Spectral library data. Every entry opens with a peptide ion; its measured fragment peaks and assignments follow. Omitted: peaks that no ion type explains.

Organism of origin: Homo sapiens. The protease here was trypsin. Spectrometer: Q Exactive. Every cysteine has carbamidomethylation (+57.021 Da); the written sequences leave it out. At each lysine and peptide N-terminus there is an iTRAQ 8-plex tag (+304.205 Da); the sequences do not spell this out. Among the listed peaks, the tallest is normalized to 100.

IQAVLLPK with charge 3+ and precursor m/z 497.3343
101.071, 9 "Imm-Q"
274.688, 38 "y2++"
305.210, 19 "whole tag"
390.302, 5 "a1"
418.294, 45 "b1"
451.315, 46 "y1"
530.355, 4 "y2-H2O"
546.353, 52 "b2"
548.368, 92 "y2"
589.396, 8 "a3"
617.390, 100 "b3"
661.458, 4 "y3"
688.466, 7 "a4"
716.458, 73 "b4"
829.542, 22 "b5"
Estimated confidence: very high

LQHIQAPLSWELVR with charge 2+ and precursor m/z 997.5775
110.072, 98 "Imm-H"
175.119, 52 "y1"
418.293, 100 "b1"
546.352, 64 "b2"
655.418, 25 "a3"
683.410, 59 "b3"
924.554, 25 "b5"
999.564, 43 "y8"
1070.603, 27 "y9"
1198.661, 35 "y10"
1311.742, 30 "y11"
1448.812, 31 "y12"
1576.856, 20 "y13"
Estimated confidence: very high

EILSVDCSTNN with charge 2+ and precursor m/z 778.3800
102.055, 36 "Imm-E"
133.043, 27 "Imm-C(cam)"
133.060, 34 "y1"
230.078, 28 "y2-NH3"
305.210, 31 "whole tag"
434.252, 100 "b1"
547.338, 82 "b2"
660.419, 56 "b3"
729.442, 53 "b4-H2O"
747.453, 40 "b4"
961.545, 31 "b6"
Estimated confidence: very high

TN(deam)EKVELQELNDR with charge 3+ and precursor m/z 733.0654
175.119, 100 "y1"
290.147, 18 "y2"
517.273, 25 "y4"
521.285, 57 "b2"
655.873, 18 "b6++"
887.458, 23 "y7"
1016.501, 23 "y8"
Estimated confidence: very high